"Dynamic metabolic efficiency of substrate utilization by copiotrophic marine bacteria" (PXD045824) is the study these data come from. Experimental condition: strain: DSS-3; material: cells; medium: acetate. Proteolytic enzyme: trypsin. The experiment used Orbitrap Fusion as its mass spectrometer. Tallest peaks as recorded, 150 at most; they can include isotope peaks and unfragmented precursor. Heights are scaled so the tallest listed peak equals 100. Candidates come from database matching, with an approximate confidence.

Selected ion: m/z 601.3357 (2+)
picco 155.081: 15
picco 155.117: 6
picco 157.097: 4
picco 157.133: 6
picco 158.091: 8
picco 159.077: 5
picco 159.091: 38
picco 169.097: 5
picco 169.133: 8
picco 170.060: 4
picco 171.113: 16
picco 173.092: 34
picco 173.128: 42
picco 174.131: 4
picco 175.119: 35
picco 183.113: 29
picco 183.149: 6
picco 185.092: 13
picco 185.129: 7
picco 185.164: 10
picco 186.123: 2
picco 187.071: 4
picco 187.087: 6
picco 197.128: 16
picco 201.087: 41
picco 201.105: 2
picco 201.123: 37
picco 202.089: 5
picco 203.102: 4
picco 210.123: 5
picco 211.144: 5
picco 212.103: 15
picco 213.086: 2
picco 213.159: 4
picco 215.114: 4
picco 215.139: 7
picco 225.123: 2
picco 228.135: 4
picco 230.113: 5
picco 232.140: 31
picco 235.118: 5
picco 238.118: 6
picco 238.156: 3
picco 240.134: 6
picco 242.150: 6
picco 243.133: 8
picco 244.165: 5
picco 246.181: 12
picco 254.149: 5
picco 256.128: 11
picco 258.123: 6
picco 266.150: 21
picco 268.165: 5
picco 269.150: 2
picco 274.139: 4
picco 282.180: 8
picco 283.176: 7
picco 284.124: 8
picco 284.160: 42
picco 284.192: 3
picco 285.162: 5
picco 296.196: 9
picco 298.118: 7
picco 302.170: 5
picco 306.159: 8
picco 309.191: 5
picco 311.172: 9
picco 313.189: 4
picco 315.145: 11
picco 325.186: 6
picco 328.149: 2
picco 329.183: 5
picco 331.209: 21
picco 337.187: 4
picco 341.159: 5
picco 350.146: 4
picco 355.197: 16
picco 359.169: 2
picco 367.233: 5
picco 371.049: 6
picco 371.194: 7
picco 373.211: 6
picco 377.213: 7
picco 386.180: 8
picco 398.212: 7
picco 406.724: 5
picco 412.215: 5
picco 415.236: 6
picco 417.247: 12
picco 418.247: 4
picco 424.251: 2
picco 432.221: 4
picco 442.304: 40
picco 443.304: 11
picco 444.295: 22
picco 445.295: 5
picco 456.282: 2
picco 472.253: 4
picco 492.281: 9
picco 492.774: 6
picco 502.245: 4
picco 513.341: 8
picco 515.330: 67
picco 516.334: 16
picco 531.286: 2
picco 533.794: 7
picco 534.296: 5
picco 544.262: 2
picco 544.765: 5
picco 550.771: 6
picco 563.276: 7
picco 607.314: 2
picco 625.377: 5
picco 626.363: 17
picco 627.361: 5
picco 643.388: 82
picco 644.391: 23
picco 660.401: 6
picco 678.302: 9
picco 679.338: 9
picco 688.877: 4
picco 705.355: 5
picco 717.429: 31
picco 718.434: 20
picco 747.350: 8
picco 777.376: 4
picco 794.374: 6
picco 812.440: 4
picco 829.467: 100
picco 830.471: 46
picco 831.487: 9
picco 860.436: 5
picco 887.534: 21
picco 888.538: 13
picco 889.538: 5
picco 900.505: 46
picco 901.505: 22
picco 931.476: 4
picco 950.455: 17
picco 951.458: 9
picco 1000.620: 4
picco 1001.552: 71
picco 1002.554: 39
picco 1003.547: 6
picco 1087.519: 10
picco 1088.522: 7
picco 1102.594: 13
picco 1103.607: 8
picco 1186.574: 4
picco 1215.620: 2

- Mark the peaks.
  y1 = 175.12, y2 = 232.14, y3 = 331.21, y4 = 444.30, y5 = 515.33, y6 = 643.39, y7 = 829.47, y7^2+ = 415.24, y8 = 900.51, y9 = 1001.55, y10 = 1102.59, b2 = 201.12, b3 = 302.17, b4 = 373.21, y1-NH3 = 158.09, y2-NH3 = 215.11, y6-NH3 = 626.36, y7-NH3 = 812.44, y7-NH3^2+ = 406.72, b2-H2O = 183.11, b3-H2O = 284.16, b4-H2O = 355.20, a2 = 173.13, internal TA-H2O = 155.08, internal VG = 157.10, internal AL-CO = 157.13, internal TA = 173.09, internal TT-H2O = 185.09, internal AL = 185.13, internal LV-CO = 185.16, internal TT = 203.10, internal LV = 213.16, internal TTA-H2O = 256.13, internal AW = 258.12, internal TTA = 274.14, internal QAL = 313.19, internal WQ = 315.15, internal TAW-H2O = 341.16, internal TAW = 359.17, internal AWQ = 386.18, imm(W) = 159.09, a2 13C = 174.13, b3-H2O 13C = 285.16, y4 13C = 445.30, y5 13C = 516.33, y6-NH3 13C = 627.36, y6 13C = 644.39, y7 13C = 830.47, y8 13C = 901.51, y9 13C = 1002.55

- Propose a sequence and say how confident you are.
  VTTAWQALVGR (99%)
Apparently also in the isolation window: AEIGLGFAPVVK, 2+, precursor 600.85. Ions: b2 = 201.09, y2 = 246.18, b4 = 371.19, y4 = 442.30, y5 = 513.34, y7 = 717.43, y9 = 887.53, y10 = 1000.62